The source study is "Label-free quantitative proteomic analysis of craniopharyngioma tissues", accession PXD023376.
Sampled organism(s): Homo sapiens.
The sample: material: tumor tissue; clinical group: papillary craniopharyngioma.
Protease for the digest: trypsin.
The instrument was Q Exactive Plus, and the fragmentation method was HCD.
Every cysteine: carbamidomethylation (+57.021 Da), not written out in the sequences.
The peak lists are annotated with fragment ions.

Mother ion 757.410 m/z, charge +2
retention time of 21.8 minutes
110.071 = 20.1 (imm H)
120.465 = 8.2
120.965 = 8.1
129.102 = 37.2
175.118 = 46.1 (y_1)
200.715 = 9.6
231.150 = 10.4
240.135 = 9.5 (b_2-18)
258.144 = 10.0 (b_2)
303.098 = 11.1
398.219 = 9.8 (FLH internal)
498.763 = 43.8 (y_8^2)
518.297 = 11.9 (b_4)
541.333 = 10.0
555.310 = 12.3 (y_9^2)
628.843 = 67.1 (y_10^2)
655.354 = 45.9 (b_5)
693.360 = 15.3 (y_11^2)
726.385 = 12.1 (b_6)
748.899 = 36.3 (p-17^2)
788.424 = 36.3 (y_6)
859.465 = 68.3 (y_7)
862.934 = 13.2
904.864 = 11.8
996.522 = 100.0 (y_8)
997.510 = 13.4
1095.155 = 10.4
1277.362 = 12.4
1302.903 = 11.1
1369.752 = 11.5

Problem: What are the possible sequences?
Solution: KEFLHAQEEVKR
Conf.: 99%